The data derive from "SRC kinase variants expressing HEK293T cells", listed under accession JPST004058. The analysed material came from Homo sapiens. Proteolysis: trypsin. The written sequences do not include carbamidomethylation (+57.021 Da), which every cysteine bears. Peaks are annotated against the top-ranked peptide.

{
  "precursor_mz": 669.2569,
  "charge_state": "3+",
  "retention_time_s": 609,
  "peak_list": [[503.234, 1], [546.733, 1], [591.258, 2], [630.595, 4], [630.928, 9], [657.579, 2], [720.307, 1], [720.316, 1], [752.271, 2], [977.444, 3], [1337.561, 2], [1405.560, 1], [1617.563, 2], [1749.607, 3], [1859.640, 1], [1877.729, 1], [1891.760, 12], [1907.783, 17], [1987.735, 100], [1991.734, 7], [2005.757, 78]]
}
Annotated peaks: 591.258 = y5 | 720.307 = y6 | 977.444 = y8 | 546.733 = y9^2+ | 752.271 = y12^2+ | 1749.607 = y14 | 1877.729 = y15 | 503.234 = b4 | 1859.640 = b15 | 1405.560 = y12-98 | 2005.757 = p
Sequences that fit:
1) QKMDS[Phospho]DEDEKEGEEEK (confidence 90%)
Molecular formula: C75H121N20O40PS | Calculated mass: 2004.7507 Da | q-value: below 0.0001 | Protein match: Protein IWS1 homolog (IWS1, Q96ST2) | Protein's organism: Homo sapiens | Order taken from the database: M3-D4, S5-E7, E9-K10, G12-E15